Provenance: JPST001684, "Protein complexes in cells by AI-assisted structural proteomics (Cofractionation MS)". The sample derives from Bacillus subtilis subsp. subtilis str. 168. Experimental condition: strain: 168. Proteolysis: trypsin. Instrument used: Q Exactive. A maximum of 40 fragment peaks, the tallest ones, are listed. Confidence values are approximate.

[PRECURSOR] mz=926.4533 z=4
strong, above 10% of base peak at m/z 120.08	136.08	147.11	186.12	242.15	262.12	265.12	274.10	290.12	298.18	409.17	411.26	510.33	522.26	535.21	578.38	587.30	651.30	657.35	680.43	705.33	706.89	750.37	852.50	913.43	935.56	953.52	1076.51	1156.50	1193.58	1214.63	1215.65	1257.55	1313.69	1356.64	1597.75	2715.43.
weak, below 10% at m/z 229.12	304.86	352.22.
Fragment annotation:
mz,ion
147.11,y1 +K
409.17,y3 +M(+15.99)D
522.26,y4 +L
651.30,y5 +E
750.37,y6 +V
913.43,y7 +Y
1156.50,y9 +NE
1257.55,y10 +T
1356.64,y11 +V
1597.75,y13 +LQ
298.18,b3 +SPL
411.26,b4 +L
510.33,b5 +V
680.43,b7 +GL
953.52,b10 +GDT
1214.63,b12 +FN
1313.69,b13 +V
229.12,VE internal
242.15,LQ internal
262.12,FN internal
274.10,GDT internal
290.12,AM(+15.99)A internal
120.08,imm(F)
136.08,imm(Y)
Likeliest peptide: SPLLVGLGDTFNVVASDAM(+15.99)AMLQVTNEYVELM(+15.99)DK - 0.50; or SPLLVGLGDTFNVVASDAMAM(+15.99)LQVTNEYVELM(+15.99)DK - 0.50
Too few site-determining ions to place the modification firmly.
Organism: Bacillus subtilis